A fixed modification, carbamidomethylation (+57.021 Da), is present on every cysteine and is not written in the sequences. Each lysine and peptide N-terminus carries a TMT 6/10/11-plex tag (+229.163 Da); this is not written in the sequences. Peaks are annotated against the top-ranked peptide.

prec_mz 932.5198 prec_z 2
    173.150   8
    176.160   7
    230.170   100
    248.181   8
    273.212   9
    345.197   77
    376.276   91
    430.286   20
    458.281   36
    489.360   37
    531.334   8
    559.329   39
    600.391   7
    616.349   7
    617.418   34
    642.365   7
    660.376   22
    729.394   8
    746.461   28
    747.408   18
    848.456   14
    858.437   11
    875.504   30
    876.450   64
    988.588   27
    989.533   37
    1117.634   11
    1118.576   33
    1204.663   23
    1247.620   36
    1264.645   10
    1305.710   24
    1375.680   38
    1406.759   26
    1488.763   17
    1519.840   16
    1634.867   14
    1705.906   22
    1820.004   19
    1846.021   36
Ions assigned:
m/z 230.170: tag ion
m/z 345.197: b1
m/z 376.276: y1
m/z 430.286: a2
m/z 458.281: b2
m/z 489.360: y2
m/z 531.334: a3
m/z 559.329: b3
m/z 600.391: y3-NH3
m/z 617.418: y3
m/z 642.365: b4-H2O
m/z 660.376: b4
m/z 729.394: b5-H2O
m/z 746.461: y4
m/z 747.408: b5
m/z 848.456: a6
m/z 858.437: b6-H2O
m/z 875.504: y5
m/z 876.450: b6
m/z 988.588: y6
m/z 989.533: b7
m/z 1117.634: y7
m/z 1118.576: b8
m/z 1204.663: y8
m/z 1247.620: b9
m/z 1305.710: y9
m/z 1375.680: b10
m/z 1406.759: y10
m/z 1488.763: b11
m/z 1519.840: y11
Ranked matches:
#1 DLTTSEIEEQIK: high, 99%
Molecular formula: C75[13C]8H140N16[15N]2O29 | Precursor error: +0.4 ppm | Backbone bonds with an ion: 11 of 11 | Organism: Staphylococcus aureus | Observed mass: 1863.025 Da

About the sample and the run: Sampled organism(s): Staphylococcus aureus. Sample conditions: tmt mix: ticagrelor doses and temperatures (2D thermal proteome profiling). The digest was prepared with trypsin. The peptides were measured on Q Exactive.